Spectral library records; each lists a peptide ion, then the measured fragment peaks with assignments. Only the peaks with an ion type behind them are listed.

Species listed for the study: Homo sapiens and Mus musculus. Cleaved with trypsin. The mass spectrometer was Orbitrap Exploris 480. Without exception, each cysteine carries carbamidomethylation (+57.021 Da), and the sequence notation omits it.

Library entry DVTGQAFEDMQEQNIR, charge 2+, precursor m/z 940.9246
120.081[13] (immonium F) / 158.092[6] (y1-NH3) / 159.076[16] (internal TG) / 175.119[28] (y1) / 186.087[16] (internal GQ) /
187.108[46] (a2) / 201.123[6] (internal VT) / 215.102[38] (b2) / 257.124[10] (internal GQA) / 277.118[6] (internal FE) /
287.135[41] (internal TGQ) / 288.202[14] (y2) / 298.139[6] (b3-H2O) / 316.150[16] (b3) / 355.161[15] (b4-H2O) /
358.172[13] (internal TGQA) / 392.145[5] (internal FED) / 402.247[14] (y3) / 483.220[5] (b5-H2O) / 501.232[9] (b5) /
530.304[23] (y4) / 554.258[5] (b6-H2O) / 572.268[18] (b6) / 641.338[5] (y5-H2O) / 659.348[29] (y5) /
719.339[5] (b7) / 787.405[33] (y6) / 918.444[48] (y7) / 1016.450[7] (y8-NH3) / 1033.472[64] (y8) /
1144.509[11] (y9-H2O) / 1145.497[5] (y9-NH3) / 1162.515[75] (y9) / 1291.579[5] (y10-H2O) / 1292.562[6] (y10-NH3) /
1309.585[100] (y10) / 1362.620[6] (y11-H2O) / 1363.600[6] (y11-NH3) / 1380.622[85] (y11) / 1491.668[6] (y12-NH3) /
1508.682[10] (y12) / 1548.679[5] (y13-NH3) / 1565.695[17] (y13) / 1666.762[5] (y14)
Confidence: 99%

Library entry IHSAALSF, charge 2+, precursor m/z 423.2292
120.080[96] (immonium F) / 166.086[100] (y1) / 225.098[15] (internal HS) / 235.107[8] (y2-H2O) / 251.150[32] (b2) /
253.118[34] (y2) / 320.172[7] (b3-H2O) / 338.182[12] (b3) / 343.197[4] (internal SAAL) / 357.682[4] (y7-H2O 2+) /
367.172[15] (internal HSAA) / 391.209[9] (b4-H2O) / 409.218[8] (b4) / 452.261[10] (a5) / 462.245[9] (b5-H2O) /
480.256[39] (b5) / 565.345[4] (a6) / 575.329[4] (b6-H2O) / 593.340[9] (b6) / 662.362[3] (b7-H2O) /
680.371[1] (b7)
Confidence: 99%

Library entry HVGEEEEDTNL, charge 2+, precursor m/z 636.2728
132.102[35] (y1) / 209.139[73] (a2) / 216.097[19] (internal TN) / 229.118[28] (y2-NH3) / 237.134[100] (b2) /
246.145[27] (y2) / 316.114[7] (internal GEE) / 330.165[8] (y3-NH3) / 405.188[6] (b4-H2O) / 415.182[7] (internal VGEE) /
423.199[34] (b4) / 524.245[9] (a5) / 534.230[9] (b5-H2O) / 552.241[61] (b5) / 653.286[12] (a6) /
663.271[11] (b6-H2O) / 681.283[84] (b6) / 782.329[14] (a7) / 792.314[14] (b7-H2O) / 810.325[61] (b7) /
907.340[15] (b8-H2O) / 925.351[90] (b8) / 998.406[6] (a9) / 1008.388[31] (b9-H2O) / 1026.399[22] (b9) /
1123.419[15] (b10-NH3) / 1140.444[12] (b10)
Confidence: 99%

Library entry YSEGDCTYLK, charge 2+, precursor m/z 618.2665
129.102[16] (y1-H2O) / 130.086[10] (y1-NH3) / 136.075[100] (immonium Y) / 147.113[18] (y1) / 189.087[4] (internal SE-CO) /
217.082[6] (internal SE) / 223.107[24] (a2) / 233.092[7] (b2-H2O) / 251.102[6] (b2) / 260.197[8] (y2) /
333.086[1] (internal GDC) / 362.135[2] (b3-H2O) / 423.260[5] (y3) / 425.150[2] (internal CTY) / 524.307[6] (y4) /
684.338[6] (y5) / 795.256[2] (b7-H2O) / 799.368[3] (y6) / 856.387[13] (y7) / 967.419[4] (y8-H2O) /
985.429[9] (y8) / 1054.450[2] (y9-H2O) / 1072.460[15] (y9)
Confidence: 99%

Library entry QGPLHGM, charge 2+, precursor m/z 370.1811
150.058[40] (y1) / 158.092[35] (a2) / 169.060[33] (b2-NH3) / 207.079[25] (y2) / 258.139[49] (b5-H2O 2+) /
266.113[21] (b3-NH3) / 277.641[77] (y5 2+) / 286.650[23] (b6-H2O 2+) / 295.655[22] (b6 2+) / 344.138[100] (y3) /
348.202[15] (internal PLH) / 361.176[30] (prec-H2O 2+) / 378.213[84] (b4-H2O) / 405.224[14] (internal GPLH) / 457.222[25] (y4) /
515.271[7] (b5-H2O) / 516.255[15] (b5-NH3) / 554.274[20] (y5) / 573.277[20] (b6-NH3) / 590.305[6] (b6) /
611.297[9] (y6)
Confidence: 99%